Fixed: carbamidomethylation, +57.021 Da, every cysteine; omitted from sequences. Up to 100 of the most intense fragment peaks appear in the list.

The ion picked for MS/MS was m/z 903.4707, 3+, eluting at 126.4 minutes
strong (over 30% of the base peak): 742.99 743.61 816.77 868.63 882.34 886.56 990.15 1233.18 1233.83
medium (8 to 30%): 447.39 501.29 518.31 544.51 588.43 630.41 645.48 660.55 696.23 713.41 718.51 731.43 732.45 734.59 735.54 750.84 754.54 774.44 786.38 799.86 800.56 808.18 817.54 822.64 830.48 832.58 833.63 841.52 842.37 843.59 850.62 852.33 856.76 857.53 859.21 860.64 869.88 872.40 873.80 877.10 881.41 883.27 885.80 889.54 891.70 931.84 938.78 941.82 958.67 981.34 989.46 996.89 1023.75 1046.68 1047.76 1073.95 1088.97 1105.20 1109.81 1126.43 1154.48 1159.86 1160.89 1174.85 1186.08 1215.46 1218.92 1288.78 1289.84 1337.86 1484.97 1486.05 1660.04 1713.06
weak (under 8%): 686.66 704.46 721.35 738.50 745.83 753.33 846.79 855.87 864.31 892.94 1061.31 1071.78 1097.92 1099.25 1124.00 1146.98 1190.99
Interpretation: [Carbamyl]-DRTQPLSPLNTAYVIYTSGSTGVPK
Chance of being right: 0.80
Close rivals: n/a
Measured neutral mass: 2707.390 Da
Interpreted peaks: {"501.29": "y5+", "588.43": "y6+", "645.48": "y7+", "732.45": "y8+", "686.66": "y13++", "754.54": "b6+", "841.52": "b7+", "1337.86": "b12+", "750.84": "b13++", "800.56": "b14++", "1713.06": "b15+", "938.78": "b16++", "989.46": "b17++", "1061.31": "b19++", "1233.18": "b23++"}

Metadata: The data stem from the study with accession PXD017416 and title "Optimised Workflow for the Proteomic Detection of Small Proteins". The analysed material came from Bacillus subtilis subsp. subtilis str. 168. The sample: strain: 168 trp+; material: cells; extract: Lys-C digest; method: LTQ Orbitrap Elite, CID. Method used for fragmentation: CID. Fragments were measured at unit resolution, so match them within 0.5 m/z.